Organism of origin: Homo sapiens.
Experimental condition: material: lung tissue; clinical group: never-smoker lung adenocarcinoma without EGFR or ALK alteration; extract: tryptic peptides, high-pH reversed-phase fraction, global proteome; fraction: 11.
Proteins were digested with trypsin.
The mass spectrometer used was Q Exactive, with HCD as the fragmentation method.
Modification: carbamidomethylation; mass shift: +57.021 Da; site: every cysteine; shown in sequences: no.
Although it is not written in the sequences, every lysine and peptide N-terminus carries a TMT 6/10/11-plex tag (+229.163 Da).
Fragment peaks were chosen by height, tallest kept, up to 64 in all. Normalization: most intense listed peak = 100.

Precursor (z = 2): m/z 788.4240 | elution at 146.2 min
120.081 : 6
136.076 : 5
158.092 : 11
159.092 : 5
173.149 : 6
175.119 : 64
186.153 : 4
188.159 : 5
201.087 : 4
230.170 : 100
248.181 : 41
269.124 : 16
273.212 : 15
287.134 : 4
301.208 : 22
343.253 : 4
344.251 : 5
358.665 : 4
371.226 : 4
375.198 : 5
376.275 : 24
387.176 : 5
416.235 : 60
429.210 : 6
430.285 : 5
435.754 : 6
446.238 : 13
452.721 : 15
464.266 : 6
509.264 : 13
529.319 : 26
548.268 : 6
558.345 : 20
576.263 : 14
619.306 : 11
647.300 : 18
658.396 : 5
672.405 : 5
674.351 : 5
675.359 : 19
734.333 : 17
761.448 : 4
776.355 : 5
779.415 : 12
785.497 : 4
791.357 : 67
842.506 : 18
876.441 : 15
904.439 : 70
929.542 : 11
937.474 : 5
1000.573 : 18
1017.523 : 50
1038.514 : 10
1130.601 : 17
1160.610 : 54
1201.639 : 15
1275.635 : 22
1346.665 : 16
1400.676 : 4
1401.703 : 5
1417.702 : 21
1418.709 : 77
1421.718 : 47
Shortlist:
* ADCASGILLAAER: 99%
Formula: C63[13C]4H115N18[15N]O22S | Precursor error: +2.9 ppm | Share of listed intensity explained: 63% | Backbone bonds with an ion: 11 of 12 | Source protein: AP-1 complex subunit gamma-like 2 (AP1G2, O75843) | Protein positions: 399-411 | Organism: Homo sapiens
Peak labels: y1-17 158.092 | y1 175.119 | internal AE 201.087 | tag ion 230.170 | a1 273.212 | y2-17 287.134 | b1 301.208 | internal SGIL 371.226 | y3 375.198 | b2 416.235 | y4-17 429.210 | y4 446.238 | a3 548.268 | b3 576.263 | a4 619.306 | b4 647.300 | y6 672.405 | b5 734.333 | parent-18(2+) 779.415 | y7 785.497 | b6 791.357 | y8 842.506 | a7 876.441 | b7 904.439 | y9 929.542 | y10 1000.573 | b8 1017.523 | b9 1130.601 | y11 1160.610 | b10 1201.639 | y12 1275.635 | b12 1401.703